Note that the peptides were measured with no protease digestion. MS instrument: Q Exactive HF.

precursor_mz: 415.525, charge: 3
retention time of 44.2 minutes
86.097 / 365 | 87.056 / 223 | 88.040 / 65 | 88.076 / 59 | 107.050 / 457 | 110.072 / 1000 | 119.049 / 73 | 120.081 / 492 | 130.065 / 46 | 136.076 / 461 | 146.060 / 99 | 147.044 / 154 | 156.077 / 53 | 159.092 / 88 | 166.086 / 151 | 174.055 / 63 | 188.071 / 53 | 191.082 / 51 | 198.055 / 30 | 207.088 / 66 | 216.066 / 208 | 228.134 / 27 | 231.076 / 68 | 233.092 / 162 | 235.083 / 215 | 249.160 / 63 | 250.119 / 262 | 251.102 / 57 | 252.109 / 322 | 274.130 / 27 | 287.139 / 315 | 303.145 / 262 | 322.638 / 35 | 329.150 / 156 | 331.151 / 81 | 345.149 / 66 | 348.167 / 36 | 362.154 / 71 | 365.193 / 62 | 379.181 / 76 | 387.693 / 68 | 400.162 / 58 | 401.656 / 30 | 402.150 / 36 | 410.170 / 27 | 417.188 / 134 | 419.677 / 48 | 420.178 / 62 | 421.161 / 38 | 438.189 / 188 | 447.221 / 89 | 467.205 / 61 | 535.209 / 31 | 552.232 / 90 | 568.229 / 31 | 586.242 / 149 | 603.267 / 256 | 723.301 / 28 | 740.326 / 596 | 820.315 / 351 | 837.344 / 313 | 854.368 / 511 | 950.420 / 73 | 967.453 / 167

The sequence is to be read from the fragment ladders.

Precursor m/z 415.525 at 3+ works out to 1243.553 Da neutral mass.

y fragments, read from the C-terminus, starting with one water and one proton (19.018):
y1 166.086: +147.068 = F
y2 303.145: +137.059 = H
y3 417.188: +114.043 = N
y4 603.267: +186.079 = W
y5 740.326: +137.059 = H
y6 854.368: +114.042 = N
y7 967.453: +113.085 = L/I
Beyond the last y ion, up to the whole peptide (MH+): 277.11 = a gap that could be N + Y

Putting the steps together: <gap 277.11>LNHWNHF. This is not a full sequence. Any L could be I.

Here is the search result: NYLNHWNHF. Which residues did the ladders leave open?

NY accounts for the 277.11 gap (calc. 277.106).
Its calculated mass is 1243.552 Da, and the precursor gives 1243.553.

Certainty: very high
Peak identities:
86.097  imm. L/I
87.056  a1
110.072  imm. H
120.081  imm. F
136.076  imm. Y
159.092  imm. W
166.086  y1
228.134  internal LN
250.119  a2
252.109  internal NH
303.145  y2
362.154  y5-NH3(2+)
365.193  internal LNH
400.162  y3-NH3
417.188  y3
438.189  internal NHW
552.232  internal NHWN
586.242  y4-NH3
603.267  y4
723.301  y5-NH3
740.326  y5
837.344  y6-NH3
854.368  y6
950.420  y7-NH3
967.453  y7